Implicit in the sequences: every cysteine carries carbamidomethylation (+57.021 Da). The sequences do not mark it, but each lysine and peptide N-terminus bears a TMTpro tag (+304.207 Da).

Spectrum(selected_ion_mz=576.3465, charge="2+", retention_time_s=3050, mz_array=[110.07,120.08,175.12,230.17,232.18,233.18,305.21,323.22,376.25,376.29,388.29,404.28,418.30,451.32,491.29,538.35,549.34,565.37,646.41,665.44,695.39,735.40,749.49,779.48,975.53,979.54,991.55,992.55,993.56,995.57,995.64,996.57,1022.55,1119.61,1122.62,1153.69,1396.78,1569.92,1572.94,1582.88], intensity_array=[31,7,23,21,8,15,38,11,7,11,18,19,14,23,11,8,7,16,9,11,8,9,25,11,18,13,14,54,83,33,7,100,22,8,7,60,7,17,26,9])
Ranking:
  LFVNAQR - high
Modifications: only the fixed ones
Elemental formula: C46[13C]7H87N13[15N]2O13
Calculated monoisotopic mass: 1150.6783 Da
Bond coverage: 3 of 6
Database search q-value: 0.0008
Precursor neutral mass: 1150.678 Da
Peak assignments:
120.08  imm F
175.12  y_1
305.21  cleaved tag
418.30  b_1
565.37  b_2

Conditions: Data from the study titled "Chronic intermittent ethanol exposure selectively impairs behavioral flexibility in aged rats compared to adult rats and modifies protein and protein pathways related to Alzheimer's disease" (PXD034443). Taxon: Rattus norvegicus. Sample conditions: material: hippocampus; time: aged (70 weeks old at start); tmt mix: ethanol gavage and water gavage rats; fraction: 5. Enzyme used for proteolysis: trypsin. Run on Q Exactive HF.